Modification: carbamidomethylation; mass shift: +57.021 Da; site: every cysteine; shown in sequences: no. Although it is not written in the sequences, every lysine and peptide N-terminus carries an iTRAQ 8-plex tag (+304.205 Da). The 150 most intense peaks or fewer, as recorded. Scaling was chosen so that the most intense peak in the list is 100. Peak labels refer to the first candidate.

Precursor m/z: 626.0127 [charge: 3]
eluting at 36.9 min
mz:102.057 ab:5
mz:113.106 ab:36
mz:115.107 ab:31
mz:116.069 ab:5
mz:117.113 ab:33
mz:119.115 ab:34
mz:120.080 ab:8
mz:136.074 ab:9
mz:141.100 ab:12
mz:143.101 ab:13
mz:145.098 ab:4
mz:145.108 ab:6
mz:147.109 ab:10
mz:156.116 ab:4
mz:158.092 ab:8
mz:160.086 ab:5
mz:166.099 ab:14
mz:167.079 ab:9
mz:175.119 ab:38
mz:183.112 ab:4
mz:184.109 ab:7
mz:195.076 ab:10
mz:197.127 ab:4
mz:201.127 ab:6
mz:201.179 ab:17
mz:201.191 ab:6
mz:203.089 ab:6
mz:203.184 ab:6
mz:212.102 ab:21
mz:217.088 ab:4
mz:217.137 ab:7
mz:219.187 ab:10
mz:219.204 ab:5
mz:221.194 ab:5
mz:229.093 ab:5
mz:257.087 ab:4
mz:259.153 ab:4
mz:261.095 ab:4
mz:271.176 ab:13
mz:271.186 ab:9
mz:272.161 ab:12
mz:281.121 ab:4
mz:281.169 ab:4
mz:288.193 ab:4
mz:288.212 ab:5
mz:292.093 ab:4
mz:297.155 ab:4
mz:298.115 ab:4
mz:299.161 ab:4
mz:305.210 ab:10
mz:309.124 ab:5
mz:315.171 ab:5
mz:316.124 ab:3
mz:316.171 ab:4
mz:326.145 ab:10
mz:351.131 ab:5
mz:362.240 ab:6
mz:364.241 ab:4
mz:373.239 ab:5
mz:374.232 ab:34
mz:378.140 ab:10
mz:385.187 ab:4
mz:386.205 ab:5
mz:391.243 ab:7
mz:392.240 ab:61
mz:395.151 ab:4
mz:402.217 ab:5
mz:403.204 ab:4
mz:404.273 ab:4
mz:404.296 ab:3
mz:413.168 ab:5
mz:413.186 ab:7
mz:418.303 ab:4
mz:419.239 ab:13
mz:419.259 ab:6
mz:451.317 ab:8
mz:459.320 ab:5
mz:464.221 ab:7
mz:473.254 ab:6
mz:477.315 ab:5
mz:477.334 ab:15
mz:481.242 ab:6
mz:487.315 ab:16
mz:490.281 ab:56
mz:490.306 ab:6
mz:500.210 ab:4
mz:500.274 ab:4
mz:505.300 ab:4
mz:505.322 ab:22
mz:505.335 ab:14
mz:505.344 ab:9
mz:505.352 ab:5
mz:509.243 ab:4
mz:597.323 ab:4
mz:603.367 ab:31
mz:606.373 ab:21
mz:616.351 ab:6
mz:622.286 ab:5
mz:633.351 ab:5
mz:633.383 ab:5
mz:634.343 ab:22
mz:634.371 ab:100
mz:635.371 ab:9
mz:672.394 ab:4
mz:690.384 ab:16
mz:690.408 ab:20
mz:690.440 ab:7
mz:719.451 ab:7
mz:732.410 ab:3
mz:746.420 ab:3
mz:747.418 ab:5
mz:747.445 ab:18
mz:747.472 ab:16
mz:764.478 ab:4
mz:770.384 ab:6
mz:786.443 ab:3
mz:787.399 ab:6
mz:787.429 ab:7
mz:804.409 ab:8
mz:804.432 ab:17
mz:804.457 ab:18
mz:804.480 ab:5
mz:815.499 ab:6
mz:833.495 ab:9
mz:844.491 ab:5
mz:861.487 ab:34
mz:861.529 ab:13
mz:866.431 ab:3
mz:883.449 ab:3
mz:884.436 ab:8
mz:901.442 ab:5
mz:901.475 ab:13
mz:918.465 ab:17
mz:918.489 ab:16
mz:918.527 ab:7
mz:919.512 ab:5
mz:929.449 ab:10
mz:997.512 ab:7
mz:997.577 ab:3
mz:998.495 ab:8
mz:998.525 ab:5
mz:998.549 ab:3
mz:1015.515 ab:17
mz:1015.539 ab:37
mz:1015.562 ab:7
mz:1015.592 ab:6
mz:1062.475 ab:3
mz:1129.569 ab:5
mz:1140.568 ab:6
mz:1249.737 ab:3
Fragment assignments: reporter at 113.106, reporter at 115.107, reporter at 117.113, reporter at 119.115, y1-NH3 at 158.092, y1 at 175.119, internal NP-CO at 184.109, internal NP at 212.102, internal NN at 229.093, y2-NH3 at 271.176, internal SIA at 272.161, internal NNS-H2O at 298.115, tag ion at 305.210, internal NNS at 316.124, internal IAM at 316.171, internal NPN at 326.145, internal NSIA at 386.205, b1 at 392.240, y3-NH3 at 402.217, y3 at 419.239, y4-NH3 at 473.254, a2 at 477.334, b2-H2O at 487.315, y4 at 490.281, b2 at 505.335, y5 at 603.367, a3 at 606.373, b3-H2O at 616.351, b3 at 634.371, b3 M+1 at 635.371, y6-H2O at 672.394, y6 at 690.408, b4 at 747.445, y7-H2O at 786.443, y7-NH3 at 787.399, y7 at 804.432, b5 at 861.487, y8-NH3 at 901.442, y8 at 918.489, y9-H2O at 997.512, y9-NH3 at 998.495, y9 at 1015.539, y10 at 1129.569
Proposed peptide: SLELNPNNSIAMLR [very strong]
PTMs: only the fixed ones; Chemical formula: C73[13C]7H138N23[15N]O25S; Monoisotopic mass: 1875.0191 Da; Error: -1.5 ppm; Source protein: SGT1 homolog, MIS12 kinetochore complex assembly cochaperone (SUGT1, A0ABI7YR46); Protein positions: 71-84; Taxon: Felis catus; Neutral mass: 1875.016 Da; Order taken from the database: M12-L13

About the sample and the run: The specimen is from Felis catus. Recorded for this sample: time: 7 days post-infection. The sample was digested using trypsin. Recorded on TripleTOF 5600.